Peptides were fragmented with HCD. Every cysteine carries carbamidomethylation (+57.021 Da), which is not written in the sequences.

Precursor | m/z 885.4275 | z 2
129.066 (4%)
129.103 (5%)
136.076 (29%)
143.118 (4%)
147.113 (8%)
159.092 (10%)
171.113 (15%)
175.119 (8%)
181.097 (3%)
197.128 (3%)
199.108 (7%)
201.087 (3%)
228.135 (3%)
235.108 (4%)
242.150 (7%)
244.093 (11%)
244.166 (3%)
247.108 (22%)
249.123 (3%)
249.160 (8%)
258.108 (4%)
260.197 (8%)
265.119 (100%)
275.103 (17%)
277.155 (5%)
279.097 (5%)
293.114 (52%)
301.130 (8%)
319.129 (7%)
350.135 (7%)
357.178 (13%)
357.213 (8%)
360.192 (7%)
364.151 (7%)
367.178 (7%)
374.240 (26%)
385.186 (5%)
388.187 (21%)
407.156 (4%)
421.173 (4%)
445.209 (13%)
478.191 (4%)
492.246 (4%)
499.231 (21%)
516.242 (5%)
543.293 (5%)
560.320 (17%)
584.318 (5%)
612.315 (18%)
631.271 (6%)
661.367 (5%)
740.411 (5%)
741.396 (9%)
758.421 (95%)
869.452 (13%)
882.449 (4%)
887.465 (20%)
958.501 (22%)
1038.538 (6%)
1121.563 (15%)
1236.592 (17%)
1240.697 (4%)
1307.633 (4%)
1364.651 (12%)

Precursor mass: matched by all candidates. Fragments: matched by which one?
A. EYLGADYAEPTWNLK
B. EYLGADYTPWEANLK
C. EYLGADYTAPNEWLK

EYLGADYAEPTWNLK (A). Compare the matched b and y ions: 13 for A, 9 for B and 8 for C.

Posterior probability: 0.99
Annotated peaks: y1+ at 147.113, y2+ at 260.197, y3+ at 374.240, y4+ at 560.320, y5+ at 661.367, y6+ at 758.421, y7+ at 887.465, y8+ at 958.501, y9+ at 1121.563, y10+ at 1236.592, y11+ at 1307.633, y12+ at 1364.651, b2+ at 293.114, y1-H2O+ at 129.103, y3-NH3+ at 357.213, y4-NH3+ at 543.293, y6-H2O+ at 740.411, y6-NH3+ at 741.396, y7-H2O+ at 869.452, b2-H2O+ at 275.103, b3-H2O+ at 388.187, b4-H2O+ at 445.209, b5-H2O+ at 516.242, b6-H2O+ at 631.271, a2+ at 265.119, int GA at 129.066, int LG-CO at 143.118, int LG at 171.113, int PT-H2O at 181.097, int PT at 199.108, int AE at 201.087, int NL at 228.135, int YA at 235.108, int LGA at 242.150, int GAD at 244.093, int YL-CO at 249.160, int YL at 277.155, int DY at 279.097, int WN at 301.130, int ADY at 350.135, int LGAD at 357.178, int YAE at 364.151, int PTW-H2O at 367.178, int PTW at 385.186, int GADY at 407.156, int ADYA at 421.173, int PTWN at 499.231, int PTWNL at 612.315, immonium Y at 136.076, immonium W at 159.092